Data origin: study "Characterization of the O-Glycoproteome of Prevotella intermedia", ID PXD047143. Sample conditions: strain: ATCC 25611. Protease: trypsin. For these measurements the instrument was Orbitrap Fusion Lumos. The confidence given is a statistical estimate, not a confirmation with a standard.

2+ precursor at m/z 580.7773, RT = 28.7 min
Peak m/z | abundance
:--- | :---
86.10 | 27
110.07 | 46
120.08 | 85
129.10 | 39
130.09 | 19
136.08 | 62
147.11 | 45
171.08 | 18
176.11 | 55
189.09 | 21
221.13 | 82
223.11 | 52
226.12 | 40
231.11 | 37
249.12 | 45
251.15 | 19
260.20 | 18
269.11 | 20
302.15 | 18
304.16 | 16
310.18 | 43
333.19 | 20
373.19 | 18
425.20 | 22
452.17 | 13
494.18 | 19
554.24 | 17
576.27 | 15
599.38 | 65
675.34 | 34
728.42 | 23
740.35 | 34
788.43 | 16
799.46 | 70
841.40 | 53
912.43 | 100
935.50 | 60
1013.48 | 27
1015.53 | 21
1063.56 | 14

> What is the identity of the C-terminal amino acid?
Lysine [K].

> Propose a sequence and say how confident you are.
FTATSVEDYK 99%

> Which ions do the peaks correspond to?
y8 at 912.43; immonium F at 120.08; a2 at 221.13; immonium Y at 136.08; y7 at 841.40; b2 at 249.12; y1 at 147.11; y2 at 310.18; y1-H2O at 129.10; b2-H2O at 231.11; y6 at 740.35; y9 at 1013.48; y3 at 425.20; internal-TS at 189.09; y1-NH3 at 130.09; b3-H2O at 302.15; internal-TS-H2O at 171.08; y4 at 554.24
Likely also present: GSDTAEPELIK, charge 2, m/z 580.30; its peaks: y2 at 260.20; y5 at 599.38; y6 at 728.42; y7 at 799.46; y9 at 1015.53